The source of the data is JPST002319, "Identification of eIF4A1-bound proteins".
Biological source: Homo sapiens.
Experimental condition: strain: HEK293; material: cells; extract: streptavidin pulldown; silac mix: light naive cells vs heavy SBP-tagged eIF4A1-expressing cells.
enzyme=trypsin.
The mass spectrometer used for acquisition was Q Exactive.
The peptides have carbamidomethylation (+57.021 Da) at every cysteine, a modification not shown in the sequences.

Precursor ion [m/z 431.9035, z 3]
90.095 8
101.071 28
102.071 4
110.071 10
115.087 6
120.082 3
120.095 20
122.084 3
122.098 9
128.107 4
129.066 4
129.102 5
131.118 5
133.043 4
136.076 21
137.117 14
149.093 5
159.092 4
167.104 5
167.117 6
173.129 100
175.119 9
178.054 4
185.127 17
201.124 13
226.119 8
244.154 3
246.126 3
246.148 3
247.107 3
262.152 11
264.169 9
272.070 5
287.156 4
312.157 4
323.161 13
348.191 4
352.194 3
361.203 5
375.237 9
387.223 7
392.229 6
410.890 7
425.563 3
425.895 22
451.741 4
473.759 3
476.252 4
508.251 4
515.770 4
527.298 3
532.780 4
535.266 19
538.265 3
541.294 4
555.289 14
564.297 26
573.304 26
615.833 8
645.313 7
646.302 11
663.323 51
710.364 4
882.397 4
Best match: R(+10)PQYR(+10)PQYR(+10)
P(correct): 99%
Modifications: a heavy SILAC label on R1, a heavy SILAC label on R5 and a heavy SILAC label on R9; Formula: C38[13C]18H86N8[15N]12O14; Theoretical neutral mass: 1292.6880 Da; Mass error: +0.5 ppm; Share of listed intensity explained: 33%; Bond coverage: 8 of 8; Protein match: Y-box-binding protein 3 (YBX3, P16989); Location: 225-233; Residues whose order the peaks leave open: none
Annotation:
ion	m/z
immonium Q	101.071
y4	573.304
y8^2	564.297
precursor-H2O^3	425.895
immonium Y	136.076
y1	185.127
b4	555.289
b2	264.169
b3	392.229
y1-H2O	167.117
b5^2	361.203
y7^2	515.770
y6^2	451.741
y4^2	287.156
y2	348.191
y3	476.252
b4-NH3	538.265
a4	527.298
b7^2	473.759